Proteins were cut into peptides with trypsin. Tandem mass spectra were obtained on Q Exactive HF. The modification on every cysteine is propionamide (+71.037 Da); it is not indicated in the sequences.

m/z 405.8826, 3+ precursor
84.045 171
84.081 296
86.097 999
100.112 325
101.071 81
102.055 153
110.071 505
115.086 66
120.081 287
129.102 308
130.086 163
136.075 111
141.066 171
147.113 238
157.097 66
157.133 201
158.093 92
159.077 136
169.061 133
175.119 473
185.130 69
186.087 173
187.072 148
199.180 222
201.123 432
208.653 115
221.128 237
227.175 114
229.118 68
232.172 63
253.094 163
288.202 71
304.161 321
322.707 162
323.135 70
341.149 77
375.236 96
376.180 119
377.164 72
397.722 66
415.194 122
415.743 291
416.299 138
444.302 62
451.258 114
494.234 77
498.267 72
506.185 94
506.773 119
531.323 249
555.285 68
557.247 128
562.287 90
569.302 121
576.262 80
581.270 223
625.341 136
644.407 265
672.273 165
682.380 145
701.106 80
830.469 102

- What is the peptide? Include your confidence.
  ANEAGELDLKR (0.99)

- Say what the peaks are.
  84.045 → E-H2O immonium
84.081 → K-NH3 immonium
86.097 → L/I immonium
102.055 → E immonium
158.093 → a2
169.061 → b2-NH3
175.119 → y1
186.087 → b2
208.653 → y3^2
322.707 → y5^2
415.743 → y7^2
416.299 → y3
451.258 → y8^2
506.773 → y9-H2O^2
531.323 → y4
644.407 → y5
830.469 → y7